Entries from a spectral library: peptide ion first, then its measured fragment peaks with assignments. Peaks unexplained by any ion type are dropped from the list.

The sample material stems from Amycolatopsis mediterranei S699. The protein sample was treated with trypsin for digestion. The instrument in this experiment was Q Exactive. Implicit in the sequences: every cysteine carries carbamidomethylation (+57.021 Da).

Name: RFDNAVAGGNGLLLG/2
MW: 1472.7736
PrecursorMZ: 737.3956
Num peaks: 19
120.0814 63 immonium F
186.0886 68 int. AGG
189.1233 659 y2
229.0930 87 int. GGN
286.1149 167 int. GGNG
302.2079 94 y3
419.2035 160 b3
530.2501 999 b11^2
577.7935 64 b12-H2O^2
604.2834 75 b5
675.3551 80 a6
703.3522 570 b6
774.3879 483 b7
888.4290 59 b9
1002.4797 63 b10
1059.4949 802 b11
1144.5811 156 a12
1172.5875 386 b12
1285.6591 74 b13
ID confidence: very strong

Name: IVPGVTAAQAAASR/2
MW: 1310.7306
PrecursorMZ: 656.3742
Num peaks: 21
155.0812 382 int. PG
173.0926 32 int. TA
175.1191 96 y1
185.1644 275 a2
201.1217 28 int. VT
213.1601 110 b2
214.1185 100 int. AAA
254.1498 317 int. VPG
262.1488 29 y2
355.1961 92 int. PGVT
404.2227 46 y4
426.2319 40 int. PGVTA
475.2626 162 y5
541.2945 38 y12-H2O^2
550.2965 999 y12^2
603.3203 212 y6
674.3542 381 y7
745.3958 269 y8
846.4415 587 y9
1002.5238 251 y11
1099.5880 479 y12
ID confidence: very strong

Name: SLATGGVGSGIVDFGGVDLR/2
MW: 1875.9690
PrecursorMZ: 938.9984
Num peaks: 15
173.1288 243 a2
175.1190 103 y1
201.1236 359 b2
272.1617 163 b3
288.2022 765 y2
469.2404 148 b6-H2O
568.3062 139 b7-H2O
616.3452 118 y6
763.4052 599 y7
878.4326 366 y8
977.4967 441 y9
1147.5978 367 y11
1234.6467 146 y12
1291.6660 999 y13
1504.7822 135 y16
ID confidence: strong

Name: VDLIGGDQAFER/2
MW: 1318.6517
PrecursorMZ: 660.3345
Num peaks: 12
101.0712 416 immonium Q
175.1187 398 y1
187.1072 154 a2
215.1023 738 b2
300.1915 120 a3
304.1614 104 y2
328.1859 999 b3
650.3224 232 y5
651.3284 359 parent-H2O^2
822.3700 169 y7
879.3944 769 y8
992.4821 171 y9
ID confidence: very strong

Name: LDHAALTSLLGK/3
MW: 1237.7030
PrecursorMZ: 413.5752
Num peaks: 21
86.0968 999 immonium L/I
110.0713 221 immonium H
129.1018 204 y1-H2O
130.0858 48 y1-NH3
147.1121 152 y1
186.1236 64 y2-H2O
201.1228 52 a2
204.1340 495 y2
209.1027 48 int. HA
253.0922 59 int. DH
317.2179 478 y3
324.1285 35 int. DHA
366.1761 142 b3
395.1656 100 int. DHAA
430.3036 201 y4
437.2158 181 b4
508.2514 476 b5
517.3347 358 y5
546.8095 33 b11^2
618.3806 113 y6
621.3306 192 b6
ID confidence: very strong